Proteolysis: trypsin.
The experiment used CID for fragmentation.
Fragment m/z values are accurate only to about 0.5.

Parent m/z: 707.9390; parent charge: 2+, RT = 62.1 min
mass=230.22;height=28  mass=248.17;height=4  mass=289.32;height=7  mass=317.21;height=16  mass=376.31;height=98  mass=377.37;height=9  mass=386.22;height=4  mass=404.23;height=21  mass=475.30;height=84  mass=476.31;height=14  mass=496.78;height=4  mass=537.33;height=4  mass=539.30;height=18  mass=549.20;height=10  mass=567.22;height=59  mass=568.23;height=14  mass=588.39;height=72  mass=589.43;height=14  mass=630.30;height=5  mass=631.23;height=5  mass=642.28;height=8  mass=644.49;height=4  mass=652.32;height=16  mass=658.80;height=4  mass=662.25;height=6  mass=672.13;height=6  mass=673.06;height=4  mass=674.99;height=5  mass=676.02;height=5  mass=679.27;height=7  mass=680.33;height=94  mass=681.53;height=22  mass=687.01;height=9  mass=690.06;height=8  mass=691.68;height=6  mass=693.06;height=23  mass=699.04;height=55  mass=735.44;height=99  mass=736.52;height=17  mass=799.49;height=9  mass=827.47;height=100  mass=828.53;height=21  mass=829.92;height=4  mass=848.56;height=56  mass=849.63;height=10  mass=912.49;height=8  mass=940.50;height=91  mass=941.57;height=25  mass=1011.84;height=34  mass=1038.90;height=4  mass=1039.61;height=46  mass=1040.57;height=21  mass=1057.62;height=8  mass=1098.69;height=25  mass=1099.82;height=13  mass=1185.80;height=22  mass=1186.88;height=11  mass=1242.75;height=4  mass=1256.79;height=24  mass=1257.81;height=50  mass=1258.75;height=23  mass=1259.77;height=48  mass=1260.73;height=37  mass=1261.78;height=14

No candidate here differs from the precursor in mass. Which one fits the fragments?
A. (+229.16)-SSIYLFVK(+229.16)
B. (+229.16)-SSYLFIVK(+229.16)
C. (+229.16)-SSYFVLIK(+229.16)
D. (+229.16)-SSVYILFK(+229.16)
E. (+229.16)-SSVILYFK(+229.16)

Answer: B
Matched b and y ions: 10 for A, 14 for B, 8 for C, 7 for D and 8 for E.

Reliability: secure
Explained peaks:
a1 289.32
b1 317.21
y1 or a2 376.31
b2-H2O 386.22
b2 404.23
y2 475.30
y2 M+1 476.31
a3 539.30
b3-H2O 549.20
b3 567.22
b3 M+1 568.23
y3 588.39
y3 M+1 589.43
a4 652.32
b4-H2O 662.25
b4 680.33
b4 M+1 681.53
p-H2O^2+ 699.04
y4 735.44
y4 M+1 736.52
b5 827.47
b5 M+1 828.53
y5 848.56
y5 M+1 849.63
a6 912.49
b6 940.50
b6 M+1 941.57
b7 1039.61
b7 M+1 1040.57
y7 1098.69
y7 M+1 1099.82